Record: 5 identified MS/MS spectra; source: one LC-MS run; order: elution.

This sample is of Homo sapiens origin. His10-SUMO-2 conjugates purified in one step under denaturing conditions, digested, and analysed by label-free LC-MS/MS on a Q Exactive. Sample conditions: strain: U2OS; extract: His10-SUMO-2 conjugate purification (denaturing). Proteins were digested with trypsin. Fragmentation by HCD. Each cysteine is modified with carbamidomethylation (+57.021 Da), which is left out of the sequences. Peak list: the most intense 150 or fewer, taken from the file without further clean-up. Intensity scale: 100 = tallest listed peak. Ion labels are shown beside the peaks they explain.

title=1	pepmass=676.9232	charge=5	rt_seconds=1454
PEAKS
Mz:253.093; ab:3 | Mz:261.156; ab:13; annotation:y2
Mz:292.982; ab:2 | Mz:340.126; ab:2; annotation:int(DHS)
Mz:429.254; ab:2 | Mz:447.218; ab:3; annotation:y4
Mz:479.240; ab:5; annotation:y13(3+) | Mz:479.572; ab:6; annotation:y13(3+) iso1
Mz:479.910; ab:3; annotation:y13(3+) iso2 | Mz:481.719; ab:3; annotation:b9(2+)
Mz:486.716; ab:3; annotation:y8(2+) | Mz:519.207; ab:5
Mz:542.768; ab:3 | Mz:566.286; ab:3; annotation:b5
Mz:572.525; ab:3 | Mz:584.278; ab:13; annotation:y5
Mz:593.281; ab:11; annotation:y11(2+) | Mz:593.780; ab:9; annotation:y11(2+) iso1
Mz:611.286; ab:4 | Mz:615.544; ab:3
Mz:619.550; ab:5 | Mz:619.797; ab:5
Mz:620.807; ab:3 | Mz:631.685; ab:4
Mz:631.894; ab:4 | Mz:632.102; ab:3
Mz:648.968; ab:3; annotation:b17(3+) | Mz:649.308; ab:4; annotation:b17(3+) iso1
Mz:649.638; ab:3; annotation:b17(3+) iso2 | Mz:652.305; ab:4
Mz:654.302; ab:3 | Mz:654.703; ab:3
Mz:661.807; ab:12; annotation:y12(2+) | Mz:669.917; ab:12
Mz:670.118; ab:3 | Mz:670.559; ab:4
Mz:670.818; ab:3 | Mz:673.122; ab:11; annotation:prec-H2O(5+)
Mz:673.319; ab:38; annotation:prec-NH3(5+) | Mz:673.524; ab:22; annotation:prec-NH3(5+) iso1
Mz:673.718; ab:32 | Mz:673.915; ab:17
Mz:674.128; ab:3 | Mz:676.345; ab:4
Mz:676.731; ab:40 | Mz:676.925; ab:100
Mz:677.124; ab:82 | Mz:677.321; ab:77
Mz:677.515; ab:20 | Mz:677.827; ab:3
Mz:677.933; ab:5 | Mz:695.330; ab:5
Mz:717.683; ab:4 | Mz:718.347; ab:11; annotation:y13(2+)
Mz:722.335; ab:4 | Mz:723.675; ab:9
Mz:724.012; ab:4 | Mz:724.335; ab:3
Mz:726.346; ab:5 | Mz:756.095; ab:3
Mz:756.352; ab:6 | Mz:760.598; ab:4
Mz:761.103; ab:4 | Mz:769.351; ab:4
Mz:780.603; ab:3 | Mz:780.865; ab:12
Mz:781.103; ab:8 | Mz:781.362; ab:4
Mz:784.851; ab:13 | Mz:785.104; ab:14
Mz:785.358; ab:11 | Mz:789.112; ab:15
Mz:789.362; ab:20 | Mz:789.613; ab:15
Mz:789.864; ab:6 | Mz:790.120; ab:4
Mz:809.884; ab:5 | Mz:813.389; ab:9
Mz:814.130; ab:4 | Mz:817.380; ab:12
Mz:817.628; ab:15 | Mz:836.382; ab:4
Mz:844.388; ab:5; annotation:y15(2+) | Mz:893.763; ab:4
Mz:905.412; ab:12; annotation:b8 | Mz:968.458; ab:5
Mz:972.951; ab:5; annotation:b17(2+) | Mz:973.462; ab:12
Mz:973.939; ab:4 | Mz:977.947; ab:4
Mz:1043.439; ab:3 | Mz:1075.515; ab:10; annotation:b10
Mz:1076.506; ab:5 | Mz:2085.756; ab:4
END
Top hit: IIDHSHSDGLHTIHEHDLHAAAHNHHGENK isolated at M+1
Match confidence: 0.90

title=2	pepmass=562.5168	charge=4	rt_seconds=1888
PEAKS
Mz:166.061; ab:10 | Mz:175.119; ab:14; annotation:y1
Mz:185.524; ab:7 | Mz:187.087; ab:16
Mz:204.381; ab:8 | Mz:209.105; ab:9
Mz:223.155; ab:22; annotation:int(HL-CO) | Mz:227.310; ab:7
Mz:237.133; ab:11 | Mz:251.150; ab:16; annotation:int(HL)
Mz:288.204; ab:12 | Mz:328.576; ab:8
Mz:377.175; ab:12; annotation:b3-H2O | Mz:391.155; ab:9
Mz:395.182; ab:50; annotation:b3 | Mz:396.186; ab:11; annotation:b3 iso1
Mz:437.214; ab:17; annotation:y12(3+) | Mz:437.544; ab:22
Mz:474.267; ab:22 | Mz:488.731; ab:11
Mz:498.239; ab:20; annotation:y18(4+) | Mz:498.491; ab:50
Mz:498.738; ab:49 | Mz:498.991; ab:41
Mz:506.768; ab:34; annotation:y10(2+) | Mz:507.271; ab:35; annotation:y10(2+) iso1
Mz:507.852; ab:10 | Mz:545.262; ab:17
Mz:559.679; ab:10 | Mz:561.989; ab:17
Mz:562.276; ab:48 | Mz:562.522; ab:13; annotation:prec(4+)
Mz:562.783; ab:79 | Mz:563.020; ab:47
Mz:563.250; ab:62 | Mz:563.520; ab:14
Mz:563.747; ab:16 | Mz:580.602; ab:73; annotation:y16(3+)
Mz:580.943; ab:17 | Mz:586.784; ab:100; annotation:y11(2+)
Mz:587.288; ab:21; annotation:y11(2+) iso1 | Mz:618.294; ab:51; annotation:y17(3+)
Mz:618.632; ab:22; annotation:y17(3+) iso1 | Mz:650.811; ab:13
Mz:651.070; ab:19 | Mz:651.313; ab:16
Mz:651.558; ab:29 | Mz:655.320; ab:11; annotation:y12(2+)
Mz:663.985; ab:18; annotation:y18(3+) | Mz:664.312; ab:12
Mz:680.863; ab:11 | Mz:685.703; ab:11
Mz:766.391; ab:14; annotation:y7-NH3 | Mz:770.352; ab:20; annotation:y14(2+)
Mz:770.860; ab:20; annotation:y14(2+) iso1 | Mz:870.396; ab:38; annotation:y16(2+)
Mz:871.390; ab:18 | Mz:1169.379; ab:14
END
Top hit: AWHLAETEHCGATPSNRGPR
Match confidence: 0.90

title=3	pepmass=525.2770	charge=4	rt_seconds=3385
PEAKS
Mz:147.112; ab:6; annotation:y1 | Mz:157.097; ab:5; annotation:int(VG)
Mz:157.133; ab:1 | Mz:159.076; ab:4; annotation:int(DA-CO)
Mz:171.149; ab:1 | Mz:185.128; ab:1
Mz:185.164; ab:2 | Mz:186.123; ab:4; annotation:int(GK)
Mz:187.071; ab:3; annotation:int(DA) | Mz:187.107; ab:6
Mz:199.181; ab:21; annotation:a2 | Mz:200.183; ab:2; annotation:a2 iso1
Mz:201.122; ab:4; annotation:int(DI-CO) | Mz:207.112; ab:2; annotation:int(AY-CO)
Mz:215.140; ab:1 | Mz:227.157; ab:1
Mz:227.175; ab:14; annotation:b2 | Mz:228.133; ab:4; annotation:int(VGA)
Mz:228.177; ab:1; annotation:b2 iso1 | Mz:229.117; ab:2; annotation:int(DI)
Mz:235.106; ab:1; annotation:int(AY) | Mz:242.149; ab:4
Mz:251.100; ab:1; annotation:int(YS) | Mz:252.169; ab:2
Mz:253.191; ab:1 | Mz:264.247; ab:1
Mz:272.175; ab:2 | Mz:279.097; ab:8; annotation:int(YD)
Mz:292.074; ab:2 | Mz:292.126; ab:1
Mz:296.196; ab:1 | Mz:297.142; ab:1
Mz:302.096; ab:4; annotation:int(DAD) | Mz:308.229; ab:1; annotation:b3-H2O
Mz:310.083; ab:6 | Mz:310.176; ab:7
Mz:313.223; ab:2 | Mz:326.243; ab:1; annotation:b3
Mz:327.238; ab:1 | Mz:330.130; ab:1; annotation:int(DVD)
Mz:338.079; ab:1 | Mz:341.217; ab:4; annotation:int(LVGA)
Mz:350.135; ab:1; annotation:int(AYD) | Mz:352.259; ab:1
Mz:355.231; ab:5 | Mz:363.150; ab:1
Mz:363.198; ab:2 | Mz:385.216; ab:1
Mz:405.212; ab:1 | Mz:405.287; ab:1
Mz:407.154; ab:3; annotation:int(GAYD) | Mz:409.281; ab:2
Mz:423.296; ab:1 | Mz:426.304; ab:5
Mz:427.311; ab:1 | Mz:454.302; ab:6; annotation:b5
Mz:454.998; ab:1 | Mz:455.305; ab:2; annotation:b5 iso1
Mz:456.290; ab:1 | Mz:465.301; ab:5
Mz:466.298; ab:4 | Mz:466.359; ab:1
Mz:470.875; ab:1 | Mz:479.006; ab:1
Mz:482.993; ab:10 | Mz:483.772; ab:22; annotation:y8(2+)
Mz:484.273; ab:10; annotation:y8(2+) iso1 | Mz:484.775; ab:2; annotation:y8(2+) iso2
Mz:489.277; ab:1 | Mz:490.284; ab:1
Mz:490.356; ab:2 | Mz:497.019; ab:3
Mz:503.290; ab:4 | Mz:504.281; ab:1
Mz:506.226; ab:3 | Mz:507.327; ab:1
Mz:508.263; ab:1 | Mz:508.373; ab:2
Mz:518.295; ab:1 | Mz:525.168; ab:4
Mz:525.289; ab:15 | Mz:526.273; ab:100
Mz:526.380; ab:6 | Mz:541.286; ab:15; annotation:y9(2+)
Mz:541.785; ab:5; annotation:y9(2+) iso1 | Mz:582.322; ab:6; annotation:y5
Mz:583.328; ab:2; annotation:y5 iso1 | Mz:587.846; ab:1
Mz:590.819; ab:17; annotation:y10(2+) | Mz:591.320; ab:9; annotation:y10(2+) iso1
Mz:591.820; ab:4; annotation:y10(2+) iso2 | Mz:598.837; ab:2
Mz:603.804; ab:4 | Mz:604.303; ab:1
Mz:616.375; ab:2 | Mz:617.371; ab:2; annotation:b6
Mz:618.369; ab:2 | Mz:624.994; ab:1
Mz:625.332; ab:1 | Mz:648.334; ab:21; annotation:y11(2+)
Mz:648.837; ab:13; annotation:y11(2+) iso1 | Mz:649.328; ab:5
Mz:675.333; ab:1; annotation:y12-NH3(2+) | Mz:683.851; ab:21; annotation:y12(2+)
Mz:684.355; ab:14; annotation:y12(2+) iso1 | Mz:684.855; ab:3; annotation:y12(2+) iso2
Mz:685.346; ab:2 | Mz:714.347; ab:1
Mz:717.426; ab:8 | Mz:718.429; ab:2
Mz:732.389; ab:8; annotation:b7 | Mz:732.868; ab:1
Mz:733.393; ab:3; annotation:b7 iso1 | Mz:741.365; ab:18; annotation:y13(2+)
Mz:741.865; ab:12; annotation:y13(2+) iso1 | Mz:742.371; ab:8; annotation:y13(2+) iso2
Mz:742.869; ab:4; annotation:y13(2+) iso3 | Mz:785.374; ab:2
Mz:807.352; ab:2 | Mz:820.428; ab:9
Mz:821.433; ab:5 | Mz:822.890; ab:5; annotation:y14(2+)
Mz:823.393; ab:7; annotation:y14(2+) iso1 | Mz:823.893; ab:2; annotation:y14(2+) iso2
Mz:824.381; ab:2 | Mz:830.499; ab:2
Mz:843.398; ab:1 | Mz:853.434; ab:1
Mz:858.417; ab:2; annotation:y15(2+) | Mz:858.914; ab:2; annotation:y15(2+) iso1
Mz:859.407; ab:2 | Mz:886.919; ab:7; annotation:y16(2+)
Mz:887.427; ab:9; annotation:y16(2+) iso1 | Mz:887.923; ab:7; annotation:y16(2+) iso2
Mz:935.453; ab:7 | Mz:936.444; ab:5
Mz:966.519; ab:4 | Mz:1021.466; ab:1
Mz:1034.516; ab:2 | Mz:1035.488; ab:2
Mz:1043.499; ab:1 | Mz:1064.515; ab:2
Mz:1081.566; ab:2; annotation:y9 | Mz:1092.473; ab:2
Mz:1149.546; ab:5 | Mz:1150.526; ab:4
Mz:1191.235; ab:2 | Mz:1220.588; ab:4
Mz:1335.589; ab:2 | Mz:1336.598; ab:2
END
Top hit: LLVGAYDADVDIRDYSGKK
Match confidence: 0.99

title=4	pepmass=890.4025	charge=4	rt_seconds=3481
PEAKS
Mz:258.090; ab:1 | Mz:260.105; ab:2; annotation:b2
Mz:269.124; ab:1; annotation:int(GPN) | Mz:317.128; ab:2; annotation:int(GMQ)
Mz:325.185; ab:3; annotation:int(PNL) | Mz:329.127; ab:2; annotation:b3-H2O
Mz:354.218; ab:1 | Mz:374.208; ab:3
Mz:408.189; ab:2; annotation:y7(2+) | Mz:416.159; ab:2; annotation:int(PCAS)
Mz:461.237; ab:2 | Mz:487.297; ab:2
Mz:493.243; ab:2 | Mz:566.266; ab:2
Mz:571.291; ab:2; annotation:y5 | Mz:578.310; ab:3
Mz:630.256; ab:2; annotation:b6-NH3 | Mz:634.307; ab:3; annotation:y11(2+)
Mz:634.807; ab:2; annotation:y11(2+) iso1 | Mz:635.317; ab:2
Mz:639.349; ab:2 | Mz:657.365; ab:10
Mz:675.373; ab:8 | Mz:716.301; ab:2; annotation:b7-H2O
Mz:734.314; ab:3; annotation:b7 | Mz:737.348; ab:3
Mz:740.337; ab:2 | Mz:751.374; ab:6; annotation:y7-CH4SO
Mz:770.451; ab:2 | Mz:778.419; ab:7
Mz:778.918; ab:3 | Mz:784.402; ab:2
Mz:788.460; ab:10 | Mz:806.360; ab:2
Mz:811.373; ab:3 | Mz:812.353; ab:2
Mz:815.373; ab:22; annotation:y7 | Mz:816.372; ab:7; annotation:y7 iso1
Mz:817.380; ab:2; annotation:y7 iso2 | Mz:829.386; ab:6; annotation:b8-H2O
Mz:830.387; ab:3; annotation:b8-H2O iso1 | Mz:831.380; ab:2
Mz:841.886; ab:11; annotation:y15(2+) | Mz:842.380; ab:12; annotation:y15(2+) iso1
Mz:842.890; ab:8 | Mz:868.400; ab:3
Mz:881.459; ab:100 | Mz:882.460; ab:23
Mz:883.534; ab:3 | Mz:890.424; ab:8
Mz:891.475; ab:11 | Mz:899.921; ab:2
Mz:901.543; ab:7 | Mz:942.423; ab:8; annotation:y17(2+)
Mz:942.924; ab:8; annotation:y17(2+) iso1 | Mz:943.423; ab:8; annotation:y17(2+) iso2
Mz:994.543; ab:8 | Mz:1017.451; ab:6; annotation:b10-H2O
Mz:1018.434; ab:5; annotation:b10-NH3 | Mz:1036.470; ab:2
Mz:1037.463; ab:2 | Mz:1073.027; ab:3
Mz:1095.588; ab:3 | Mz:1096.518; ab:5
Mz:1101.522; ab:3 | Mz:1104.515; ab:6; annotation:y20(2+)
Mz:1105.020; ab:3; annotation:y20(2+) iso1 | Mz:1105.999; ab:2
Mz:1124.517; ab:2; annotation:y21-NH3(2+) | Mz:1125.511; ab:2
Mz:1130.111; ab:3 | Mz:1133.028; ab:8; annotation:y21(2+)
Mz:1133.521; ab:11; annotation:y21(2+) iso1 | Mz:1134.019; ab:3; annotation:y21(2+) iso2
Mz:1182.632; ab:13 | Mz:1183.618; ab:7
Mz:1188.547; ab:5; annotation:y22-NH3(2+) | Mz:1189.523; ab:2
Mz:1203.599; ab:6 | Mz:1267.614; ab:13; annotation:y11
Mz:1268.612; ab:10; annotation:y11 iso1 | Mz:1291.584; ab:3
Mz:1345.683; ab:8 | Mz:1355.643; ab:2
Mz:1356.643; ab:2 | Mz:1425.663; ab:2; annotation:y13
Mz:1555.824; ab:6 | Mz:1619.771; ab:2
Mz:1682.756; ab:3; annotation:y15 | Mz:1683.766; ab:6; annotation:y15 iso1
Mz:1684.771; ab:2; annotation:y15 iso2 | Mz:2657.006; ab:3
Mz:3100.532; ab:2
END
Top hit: QMSVNSSIMGMQGPNLSNPCASPQVQPM[+15.9949]HSEAK
Match confidence: 0.90

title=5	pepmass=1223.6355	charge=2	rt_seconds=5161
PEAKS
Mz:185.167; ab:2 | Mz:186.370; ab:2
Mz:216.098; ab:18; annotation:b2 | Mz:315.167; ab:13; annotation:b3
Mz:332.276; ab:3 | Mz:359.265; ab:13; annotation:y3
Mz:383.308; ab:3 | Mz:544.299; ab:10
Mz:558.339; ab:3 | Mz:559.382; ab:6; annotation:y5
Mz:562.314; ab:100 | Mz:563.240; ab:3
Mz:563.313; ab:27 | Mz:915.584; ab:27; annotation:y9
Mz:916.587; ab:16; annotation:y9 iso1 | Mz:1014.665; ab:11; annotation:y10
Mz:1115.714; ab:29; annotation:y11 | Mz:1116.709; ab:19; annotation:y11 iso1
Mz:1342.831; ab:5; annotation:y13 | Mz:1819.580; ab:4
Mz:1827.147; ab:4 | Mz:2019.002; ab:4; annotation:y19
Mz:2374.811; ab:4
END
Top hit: SQVLDDEDSN[+0.9840]NITVGSLVTVLVK
Match confidence: 0.85
Next best: something else (0.15)